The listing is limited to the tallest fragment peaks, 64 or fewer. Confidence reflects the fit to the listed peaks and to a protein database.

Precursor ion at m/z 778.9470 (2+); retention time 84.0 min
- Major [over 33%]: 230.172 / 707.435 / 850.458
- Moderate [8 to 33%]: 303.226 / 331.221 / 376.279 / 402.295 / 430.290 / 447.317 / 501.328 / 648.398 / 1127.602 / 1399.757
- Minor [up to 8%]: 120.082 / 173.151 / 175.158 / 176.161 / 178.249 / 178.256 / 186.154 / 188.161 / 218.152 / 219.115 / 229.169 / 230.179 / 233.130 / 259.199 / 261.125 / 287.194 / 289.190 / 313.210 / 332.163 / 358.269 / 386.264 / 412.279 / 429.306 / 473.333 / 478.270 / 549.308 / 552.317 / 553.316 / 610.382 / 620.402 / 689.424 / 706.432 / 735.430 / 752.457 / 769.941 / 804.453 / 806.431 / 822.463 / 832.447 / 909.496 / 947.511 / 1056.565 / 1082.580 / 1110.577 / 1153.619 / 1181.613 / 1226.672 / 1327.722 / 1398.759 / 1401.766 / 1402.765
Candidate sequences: {"[TMT6plex]-TVAFSDPYAK[TMT6plex]": "99%"}
Molecular formula: C67[13C]8H115N13[15N]2O20
Theoretical neutral mass: 1555.8652 Da
Share of listed intensity explained: 85%
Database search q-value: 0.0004
Source protein: Extracellular solute-binding protein family 3 (Dhaf_3796, B8FRQ2)
Protein positions: 119-128
Marked peaks:
  376.279 y(1)
  447.317 y(2)
  610.382 y(3)
  707.435 y(4)
  822.463 y(5)
  909.496 y(6)
  1056.565 y(7)
  1127.602 y(8)
  1226.672 y(9)
  331.221 b(1)
  430.290 b(2)
  501.328 b(3)
  648.398 b(4)
  735.430 b(5)
  850.458 b(6)
  947.511 b(7)
  1110.577 b(8)
  1181.613 b(9)
  358.269 y(1)-H2O
  429.306 y(2)-H2O
  689.424 y(4)-H2O
  804.453 y(5)-H2O
  412.279 b(2)-H2O
  832.447 b(6)-H2O
  303.226 a(1)
  402.295 a(2)
  473.333 a(3)
  620.402 a(4)
  1082.580 a(8)
  1153.619 a(9)
  769.941 precursor-H2O++
  219.115 AF internal
  233.130 PY-CO internal
  261.125 PY internal
  332.163 PYA internal
  120.082 Imm-F
  230.172 intact tag

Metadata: Material from Desulfitobacterium hafniense DCB-2 was analysed. Experimental condition: strain: DCB-2; material: cells; extract: OFF-Gel peptide fraction; fraction: 06. Cleavage enzyme: trypsin. Data were collected with HCD fragmentation on Orbitrap Fusion Lumos.